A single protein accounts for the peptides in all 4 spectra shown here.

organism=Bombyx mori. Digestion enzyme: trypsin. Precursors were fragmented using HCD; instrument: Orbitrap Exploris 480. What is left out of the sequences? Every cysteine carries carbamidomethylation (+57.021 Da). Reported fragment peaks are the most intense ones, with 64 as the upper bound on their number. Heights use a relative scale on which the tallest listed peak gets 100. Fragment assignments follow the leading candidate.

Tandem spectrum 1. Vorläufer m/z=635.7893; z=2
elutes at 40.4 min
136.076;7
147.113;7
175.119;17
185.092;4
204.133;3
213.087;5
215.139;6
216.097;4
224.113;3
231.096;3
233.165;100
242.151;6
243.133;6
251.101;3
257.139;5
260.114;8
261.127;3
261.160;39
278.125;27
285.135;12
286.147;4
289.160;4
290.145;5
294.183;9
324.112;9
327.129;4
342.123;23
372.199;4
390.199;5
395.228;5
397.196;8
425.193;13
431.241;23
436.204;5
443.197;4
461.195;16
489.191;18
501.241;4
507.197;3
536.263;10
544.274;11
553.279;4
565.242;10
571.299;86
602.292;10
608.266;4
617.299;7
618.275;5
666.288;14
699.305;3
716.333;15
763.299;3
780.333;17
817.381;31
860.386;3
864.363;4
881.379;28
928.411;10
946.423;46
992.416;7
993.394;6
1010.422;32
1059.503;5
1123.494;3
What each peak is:
y1: 175.12
int ET-H2O: 213.09
int LE-CO: 215.14
int TN: 216.10
int ET: 231.10
a2: 233.17
int LE: 243.13
b2: 261.16
y2: 289.16
y3-CH4SO: 372.20
b3: 390.20
y3: 436.20
y4-CH4SO: 501.24
y4: 565.24
y5-CH4SO: 602.29
y5: 666.29
y6-CH4SO: 716.33
y6-NH3: 763.30
y6: 780.33
b7-H2O: 817.38
y7-NH3: 864.36
y7: 881.38
y8-CH4SO: 946.42
y8-H2O: 992.42
y8-NH3: 993.39
y8: 1010.42
y9-CH4SO: 1059.50
y9: 1123.49
Peptide: FLETNTEM(+15.99)NR (99%)

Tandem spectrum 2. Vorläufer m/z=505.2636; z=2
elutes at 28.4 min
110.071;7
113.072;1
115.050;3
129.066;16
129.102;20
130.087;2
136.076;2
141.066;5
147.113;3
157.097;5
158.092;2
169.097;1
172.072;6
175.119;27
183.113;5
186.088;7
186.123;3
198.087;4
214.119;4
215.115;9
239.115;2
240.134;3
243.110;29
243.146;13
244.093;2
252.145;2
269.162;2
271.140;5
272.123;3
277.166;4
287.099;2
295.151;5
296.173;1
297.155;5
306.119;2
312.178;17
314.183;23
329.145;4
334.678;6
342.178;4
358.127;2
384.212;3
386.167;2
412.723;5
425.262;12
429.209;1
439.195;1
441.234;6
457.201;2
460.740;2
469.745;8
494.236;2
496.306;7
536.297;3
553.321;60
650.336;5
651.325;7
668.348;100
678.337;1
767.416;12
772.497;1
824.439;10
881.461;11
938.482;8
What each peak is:
immonium H: 110.07
int GG: 115.05
b2: 129.07
int GV-CO: 129.10
int GV: 157.10
a3: 158.09
int GGG: 172.07
y1: 175.12
b3: 186.09
int GGV: 214.12
a4: 215.12
b4: 243.11
int DGA: 244.09
int GGGV: 271.14
int GVD: 272.12
y5(2+): 277.17
y2-NH3: 295.15
y2: 312.18
a5: 314.18
int GGVD: 329.15
y6(2+): 334.68
b5: 342.18
y7(2+): 384.21
y8(2+): 412.72
y3: 425.26
a6: 429.21
b6-H2O: 439.20
y9(2+): 441.23
b6: 457.20
y10-H2O(2+): 460.74
y10(2+): 469.75
y5-NH3: 536.30
y5: 553.32
y6-H2O: 650.34
y6-NH3: 651.33
y6: 668.35
y7: 767.42
y8: 824.44
y9: 881.46
y10: 938.48
Peptide: AGGGVDGAIHR (99%)

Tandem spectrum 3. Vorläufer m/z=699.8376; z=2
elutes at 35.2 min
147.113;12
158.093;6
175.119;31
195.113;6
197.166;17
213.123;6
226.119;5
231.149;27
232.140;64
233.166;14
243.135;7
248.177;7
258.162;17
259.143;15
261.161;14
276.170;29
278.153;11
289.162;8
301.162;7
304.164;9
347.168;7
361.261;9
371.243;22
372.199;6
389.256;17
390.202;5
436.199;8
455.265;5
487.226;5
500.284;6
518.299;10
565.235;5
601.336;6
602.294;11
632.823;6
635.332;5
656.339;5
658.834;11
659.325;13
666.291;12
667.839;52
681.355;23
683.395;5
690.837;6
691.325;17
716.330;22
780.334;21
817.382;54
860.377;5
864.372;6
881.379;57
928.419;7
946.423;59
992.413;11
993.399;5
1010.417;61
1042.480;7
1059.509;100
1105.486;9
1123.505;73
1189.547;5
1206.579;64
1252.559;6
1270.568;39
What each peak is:
y1-NH3: 158.09
y1: 175.12
int FL-CO: 233.17
int LE: 243.14
a2: 248.18
b2-H2O: 258.16
b2-NH3: 259.14
int FL: 261.16
b2: 276.17
y2: 289.16
a3: 361.26
b3-H2O: 371.24
y3-CH4SO: 372.20
b3: 389.26
int FLE: 390.20
y3: 436.20
b4-H2O: 500.28
b4: 518.30
y4: 565.24
b5-H2O: 601.34
y5-CH4SO: 602.29
y5: 666.29
precursor-CH4SO(2+): 667.84
precursor-H2O(2+): 690.84
precursor-NH3(2+): 691.33
y6-CH4SO: 716.33
y6: 780.33
y7-CH4SO: 817.38
y7: 881.38
y8-CH4SO: 946.42
y8-H2O: 992.41
y8-NH3: 993.40
y8: 1010.42
y9-CH4SO: 1059.51
y9-H2O: 1105.49
y9: 1123.51
y10-CH4SO: 1206.58
y10-H2O: 1252.56
y10: 1270.57
Peptide: KFLETNTEM(+15.99)NR (99%)

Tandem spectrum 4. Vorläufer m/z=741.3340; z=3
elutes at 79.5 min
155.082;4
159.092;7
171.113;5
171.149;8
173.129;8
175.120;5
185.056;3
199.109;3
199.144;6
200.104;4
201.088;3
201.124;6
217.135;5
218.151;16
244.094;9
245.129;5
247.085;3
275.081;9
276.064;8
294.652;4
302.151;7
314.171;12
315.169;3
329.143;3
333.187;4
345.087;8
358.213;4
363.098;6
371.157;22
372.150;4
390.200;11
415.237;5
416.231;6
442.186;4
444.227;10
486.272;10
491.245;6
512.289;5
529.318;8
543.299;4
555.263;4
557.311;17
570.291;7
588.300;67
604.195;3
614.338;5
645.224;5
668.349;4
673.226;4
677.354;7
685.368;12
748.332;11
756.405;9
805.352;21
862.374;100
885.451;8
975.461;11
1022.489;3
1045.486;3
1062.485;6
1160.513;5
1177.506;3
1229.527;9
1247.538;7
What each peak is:
int GP: 155.08
int IG: 171.11
int PT: 199.11
b3: 200.10
int AE: 201.09
y2-NH3: 201.12
int PF-CO: 217.14
y2: 218.15
int GDA: 244.09
int PF: 245.13
int GGC: 275.08
int CD: 276.06
y6(2+): 294.65
int GPF: 302.15
y3-H2O: 315.17
int CDS-H2O: 345.09
int PFL: 358.21
int CDS: 363.10
int PTGD: 371.16
y4: 390.20
int GPFL: 415.24
a5: 416.23
b5: 444.23
int PFLQ: 486.27
y5: 491.25
a6: 529.32
b6: 557.31
y6-H2O: 570.29
y6: 588.30
b7-NH3: 668.35
b7: 685.37
y7: 748.33
b8: 756.41
y8: 805.35
y9: 862.37
b9: 885.45
y10: 975.46
b10: 1045.49
y11: 1062.49
b11: 1160.51
y12: 1177.51
b12-H2O: 1229.53
b12: 1247.54
Peptide: AAGPFLQAECDSIGGCPTGDAK (99%)

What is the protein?
LRP16 protein (732954, Q1HPZ5).

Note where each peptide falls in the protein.
AGGGVDGAIHR (136-146), AAGPFLQAECDSIGGCPTGDAK (147-168), KFLETNTEMNR (240-250), FLETNTEMNR (241-250).

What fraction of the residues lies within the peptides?
In residues: 44 of 275, or 16%.